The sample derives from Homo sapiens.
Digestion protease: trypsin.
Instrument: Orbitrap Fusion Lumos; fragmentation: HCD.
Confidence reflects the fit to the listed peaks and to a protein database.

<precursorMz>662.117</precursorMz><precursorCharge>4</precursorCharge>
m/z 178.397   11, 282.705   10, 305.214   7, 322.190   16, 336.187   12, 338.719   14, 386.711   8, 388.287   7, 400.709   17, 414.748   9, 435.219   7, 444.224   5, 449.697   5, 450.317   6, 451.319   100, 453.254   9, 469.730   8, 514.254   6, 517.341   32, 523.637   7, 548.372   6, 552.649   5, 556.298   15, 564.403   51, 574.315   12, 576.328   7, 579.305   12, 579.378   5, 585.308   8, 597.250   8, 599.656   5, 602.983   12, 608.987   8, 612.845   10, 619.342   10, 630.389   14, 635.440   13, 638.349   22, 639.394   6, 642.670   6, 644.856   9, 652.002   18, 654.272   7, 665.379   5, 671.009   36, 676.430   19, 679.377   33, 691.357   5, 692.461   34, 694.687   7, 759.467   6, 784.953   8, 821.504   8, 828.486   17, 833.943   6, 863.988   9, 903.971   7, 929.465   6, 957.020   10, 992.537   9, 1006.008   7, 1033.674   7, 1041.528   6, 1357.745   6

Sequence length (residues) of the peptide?
Number of residues: 16.

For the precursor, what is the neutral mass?
Neutral mass: 2644.439 Da; formula: (m/z − 1.00728) × 4.

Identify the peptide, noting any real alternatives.
(tmtpro)-RK(tmtpro)AS(ph)PEPPDSAEGALK(tmtpro)
Probability: 99%

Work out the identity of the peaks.
282.705 y2^2 | 305.214 cleaved tag | 451.319 y1 | 453.254 b6^3 | 517.341 b4-H3PO4^2 | 556.298 b9^3 | 564.403 y2 | 585.308 b10^3 | 597.250 int PPDSAE | 608.987 b11^3 | 630.389 b6-H3PO4^2 | 635.440 y3 | 644.856 y10^2 | 652.002 b12^3 | 671.009 b13^3 | 679.377 b6^2 | 692.461 y4 | 694.687 b14^3 | 784.953 b9-H3PO4^2 | 821.504 y5 | 833.943 b9^2 | 863.988 b11-H3PO4^2 | 903.971 b11-H2O^2 | 957.020 b13-H3PO4^2 | 992.537 b14-H3PO4^2 | 1006.008 b13^2 | 1033.674 b4-H3PO4 | 1041.528 b14^2 | 1357.745 b6

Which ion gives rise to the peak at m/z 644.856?
The peak at m/z 644.856 is the ion y10^2, which here means the last 10 residues (PPDSAEGALK), charge 2+.

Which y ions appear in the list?
y1, y2, y3, y4, y5 and y10.

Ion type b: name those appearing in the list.
b6, b9, b10, b11, b12, b13 and b14.

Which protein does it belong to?
Probable E3 ubiquitin-protein ligase IRF2BPL (IRF2BPL, Q9H1B7), residues 544 to 559.